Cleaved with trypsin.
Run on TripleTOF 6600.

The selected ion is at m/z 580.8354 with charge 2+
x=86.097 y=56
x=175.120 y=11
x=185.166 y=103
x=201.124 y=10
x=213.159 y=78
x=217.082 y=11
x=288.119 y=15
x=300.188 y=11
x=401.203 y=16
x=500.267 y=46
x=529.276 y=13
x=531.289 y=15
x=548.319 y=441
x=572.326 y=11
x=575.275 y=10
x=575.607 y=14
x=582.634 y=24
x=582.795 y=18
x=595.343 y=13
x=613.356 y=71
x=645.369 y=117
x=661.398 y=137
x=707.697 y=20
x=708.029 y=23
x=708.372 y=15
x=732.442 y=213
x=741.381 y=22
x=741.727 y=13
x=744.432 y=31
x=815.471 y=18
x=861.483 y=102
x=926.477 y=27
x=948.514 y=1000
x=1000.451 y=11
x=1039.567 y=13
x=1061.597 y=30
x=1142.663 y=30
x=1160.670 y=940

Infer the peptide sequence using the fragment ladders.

The precursor m/z of 580.8354 at charge 2+ translates to a neutral mass of 1159.656 Da.

Stepping through the y ions from the C-terminus, beginning from water plus a proton (19.018):
y1 175.120: +156.102 = R
y ion 548.319: +373.199 = a gap, left open
y ion 661.398: +113.079 = L/I
y ion 732.442: +71.044 = A
y ion 861.483: +129.041 = E
y ion 948.514: +87.031 = S
y ion 1061.597: +113.083 = L/I
Beyond the last y ion, up to the whole peptide (MH+): 99.07 = V

In the b series, reading runs from the N-terminus and begins at a proton (1.007):
b2 213.159: +212.152 = a gap, perhaps L/I + V
b3 300.188: +87.029 = S
b5 500.267: +200.079 = a gap, perhaps A + E
b6 613.356: +113.089 = L/I

The steps fix VLSEAL<373.199>R, where a mass stands for residues that they leave open. L is written for L/I.

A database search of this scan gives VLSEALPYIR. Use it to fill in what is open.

373.199: PYI, 373.200 by calculation
Calculated mass 1159.660 Da; observed 1159.656 Da.

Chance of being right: 99%
Peak annotations:
imm L/I: 86.097
y1: 175.120
a2: 185.166
internal LS: 201.124
b2: 213.159
internal SE: 217.082
internal SEA: 288.119
b3: 300.188
internal LSEA: 401.203
b5: 500.267
y4-NH3: 531.289
y4: 548.319
prec-NH3^2: 572.326
b6-H2O: 595.343
b6: 613.356
y5: 661.398
y6: 732.442
y7: 861.483
y8: 948.514
y9: 1061.597
prec: 1160.670